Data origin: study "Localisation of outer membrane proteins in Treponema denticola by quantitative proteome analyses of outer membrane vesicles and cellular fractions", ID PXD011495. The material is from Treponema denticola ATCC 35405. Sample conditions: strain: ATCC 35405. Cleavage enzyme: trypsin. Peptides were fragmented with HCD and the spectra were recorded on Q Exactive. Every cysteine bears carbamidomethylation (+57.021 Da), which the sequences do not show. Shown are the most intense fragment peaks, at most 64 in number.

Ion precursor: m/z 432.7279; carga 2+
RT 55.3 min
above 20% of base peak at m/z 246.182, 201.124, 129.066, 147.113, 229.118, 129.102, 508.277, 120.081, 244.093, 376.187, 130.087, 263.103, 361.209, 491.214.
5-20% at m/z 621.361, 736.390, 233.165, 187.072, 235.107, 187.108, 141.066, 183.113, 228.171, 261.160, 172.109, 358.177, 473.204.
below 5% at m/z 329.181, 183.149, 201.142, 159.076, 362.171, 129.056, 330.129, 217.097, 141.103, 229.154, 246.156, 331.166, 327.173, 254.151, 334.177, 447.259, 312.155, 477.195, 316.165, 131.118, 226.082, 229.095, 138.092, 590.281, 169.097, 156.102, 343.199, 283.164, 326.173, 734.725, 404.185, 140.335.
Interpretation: GADLFDVK, 0.99
Modified residues: none; Calculated mass: 863.4389 Da; Cleavages seen: 6 of 7; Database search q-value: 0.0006; Observed mass: 863.441 Da
Peak assignments:
y1	147.113
y2	246.182
y3	361.209
y4	508.277
y5	621.361
y6	736.390
b2	129.066
b3	244.093
y1-H2O	129.102
y1-NH3	130.087
y2-H2O	228.171
y2-NH3	229.154
y3-H2O	343.199
b3-H2O	226.082
int(AD-CO)	159.076
int(AD)	187.072
int(DL-CO)	201.124
int(DL)	229.118
int(LF-CO)	233.165
int(FD-CO)	235.107
int(LF)	261.160
int(FD)	263.103
int(FDV)	362.171
int(DLF)	376.187
int(DLFD)	491.214
imm(F)	120.081